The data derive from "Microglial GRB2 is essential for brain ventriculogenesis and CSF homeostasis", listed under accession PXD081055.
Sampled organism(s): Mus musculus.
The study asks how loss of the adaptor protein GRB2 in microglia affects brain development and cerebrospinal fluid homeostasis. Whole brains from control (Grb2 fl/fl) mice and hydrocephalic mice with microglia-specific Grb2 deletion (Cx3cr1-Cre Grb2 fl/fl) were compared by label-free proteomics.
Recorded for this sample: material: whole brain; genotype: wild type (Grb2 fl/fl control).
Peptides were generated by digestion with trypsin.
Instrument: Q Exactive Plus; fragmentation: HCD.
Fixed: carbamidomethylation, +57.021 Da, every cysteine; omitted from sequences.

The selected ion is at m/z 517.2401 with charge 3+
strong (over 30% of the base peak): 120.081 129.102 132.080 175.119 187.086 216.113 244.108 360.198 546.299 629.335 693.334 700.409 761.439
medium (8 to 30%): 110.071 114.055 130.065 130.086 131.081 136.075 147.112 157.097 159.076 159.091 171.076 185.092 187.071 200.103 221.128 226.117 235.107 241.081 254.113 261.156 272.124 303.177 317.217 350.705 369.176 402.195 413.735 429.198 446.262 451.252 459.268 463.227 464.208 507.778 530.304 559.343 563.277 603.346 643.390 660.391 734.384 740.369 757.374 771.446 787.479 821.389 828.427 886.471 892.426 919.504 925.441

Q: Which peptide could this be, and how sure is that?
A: GWEEGVAQM[+15.9949]SVGQR (high)

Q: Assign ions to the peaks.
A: 159.09 immonium W | 175.12 y1 | 216.11 a2 | 244.11 b2 | 303.18 y2 | 360.20 y3 | 402.20 y7-H2O++ | 459.27 y4 | 546.30 y5 | 629.34 y6-CH4SO | 693.33 y6 | 821.39 y7 | 828.43 y8-CH4SO | 892.43 y8

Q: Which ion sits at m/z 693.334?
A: The m/z 693.334 peak is y6, meaning the last 6 residues (MSVGQR), charge 1+.